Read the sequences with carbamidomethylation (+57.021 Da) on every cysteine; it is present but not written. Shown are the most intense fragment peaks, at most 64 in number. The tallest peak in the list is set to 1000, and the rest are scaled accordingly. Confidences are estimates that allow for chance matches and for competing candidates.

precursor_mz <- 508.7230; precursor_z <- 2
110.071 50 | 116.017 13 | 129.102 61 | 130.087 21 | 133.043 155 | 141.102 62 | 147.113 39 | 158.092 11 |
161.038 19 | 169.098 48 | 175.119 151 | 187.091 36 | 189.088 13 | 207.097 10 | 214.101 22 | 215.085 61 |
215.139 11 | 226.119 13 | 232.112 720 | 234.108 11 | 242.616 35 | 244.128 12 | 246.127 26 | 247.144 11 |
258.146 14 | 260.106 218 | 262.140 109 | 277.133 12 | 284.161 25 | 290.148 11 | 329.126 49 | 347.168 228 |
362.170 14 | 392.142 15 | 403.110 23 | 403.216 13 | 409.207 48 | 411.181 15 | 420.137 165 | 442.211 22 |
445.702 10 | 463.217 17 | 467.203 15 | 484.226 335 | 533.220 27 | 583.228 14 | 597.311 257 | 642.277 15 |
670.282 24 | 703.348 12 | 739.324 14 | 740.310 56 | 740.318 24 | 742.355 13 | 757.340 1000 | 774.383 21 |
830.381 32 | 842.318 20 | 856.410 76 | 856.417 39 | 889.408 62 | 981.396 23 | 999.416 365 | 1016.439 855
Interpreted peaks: 757.34 [y6] | 1016.44 [p] | 232.11 [a2] | 484.23 [y4] | 597.31 [y5] | 347.17 [y3] | 260.11 [b2] | 420.14 [b3] | 133.04 [a1] | 175.12 [y1] | 856.41 [y7] | 110.07 [imm(H)] | 242.62 [y4(2+)] | 533.22 [b4] | 670.28 [b5] | 740.32 [y6-NH3] | 392.14 [a3] | 411.18 [int(CLH)] | 467.20 [y4-NH3] | 739.32 [y6-H2O] | 158.09 [y1-NH3] | 290.15 [y2]
Match: CVCLHGDR [99%]
PTMs: only the fixed ones | Chemical formula: C39H65N15O13S2 | Precursor error: -1.3 ppm | Explained intensity: 74% | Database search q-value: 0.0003 | From protein: ATP-dependent RNA helicase DDX1 (DDX1, Q92499) | Protein positions: 542-549 | Measured neutral mass: 1015.431 Da | Stretches of unproven order: none

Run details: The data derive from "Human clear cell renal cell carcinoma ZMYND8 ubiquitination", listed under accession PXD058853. Derived from Homo sapiens. The sample: strain: HEK293T; material: cell lysate immunoprecipitate; genotype: overexpression of tagged ZMYND8, ubiquitin and SPOP. Enzymatic digestion was performed using trypsin. The spectra were recorded on LTQ Orbitrap Elite. Processing: isotope clusters collapsed and converted to charge 1; other peaks left as measured.